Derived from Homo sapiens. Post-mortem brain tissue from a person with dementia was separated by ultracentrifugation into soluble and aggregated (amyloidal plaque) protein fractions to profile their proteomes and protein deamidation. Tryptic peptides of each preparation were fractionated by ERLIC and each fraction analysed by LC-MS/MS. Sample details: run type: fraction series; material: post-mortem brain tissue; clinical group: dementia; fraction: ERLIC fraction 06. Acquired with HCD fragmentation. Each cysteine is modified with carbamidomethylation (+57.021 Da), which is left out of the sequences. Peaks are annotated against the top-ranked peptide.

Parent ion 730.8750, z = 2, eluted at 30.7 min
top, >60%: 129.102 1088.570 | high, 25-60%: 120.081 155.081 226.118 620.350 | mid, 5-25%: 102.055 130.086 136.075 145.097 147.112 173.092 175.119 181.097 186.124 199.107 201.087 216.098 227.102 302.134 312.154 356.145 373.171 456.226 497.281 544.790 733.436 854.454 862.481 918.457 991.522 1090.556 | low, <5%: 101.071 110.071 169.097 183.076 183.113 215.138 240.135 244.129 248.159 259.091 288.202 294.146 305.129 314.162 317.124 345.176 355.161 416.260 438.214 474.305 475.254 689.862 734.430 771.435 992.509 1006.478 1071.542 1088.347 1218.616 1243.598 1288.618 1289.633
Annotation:
175.119  y1
288.202  y2
416.260  y3
620.350  y5
733.436  y6
862.481  y7
991.522  y8
1088.570  y9
544.790  y9^2
173.092  b2
244.129  b3
373.171  b4
1071.542  y9-NH3
155.081  b2-H2O
226.118  b3-H2O
355.161  b4-H2O
145.097  a2
345.176  a4
183.076  int. AE-H2O
199.107  int. EP-CO
201.087  int. AE
227.102  int. EP
259.091  int. EE
302.134  int. TAE
356.145  int. EPE
101.071  imm. Q
102.055  imm. E
120.081  imm. F
Plausible peptides:
* ATAEPEEIGFQIR, high
Molecular formula: C64H101N17O22
Theoretical neutral mass: 1459.7307 Da
Backbone bonds with an ion: 10 of 12
Protein: Talin-2 (TLN2, Q9Y4G6)
Protein positions: 1906-1918
Precursor neutral mass: 1459.735 Da
Stretches of unproven order: A1-T2, G9-F10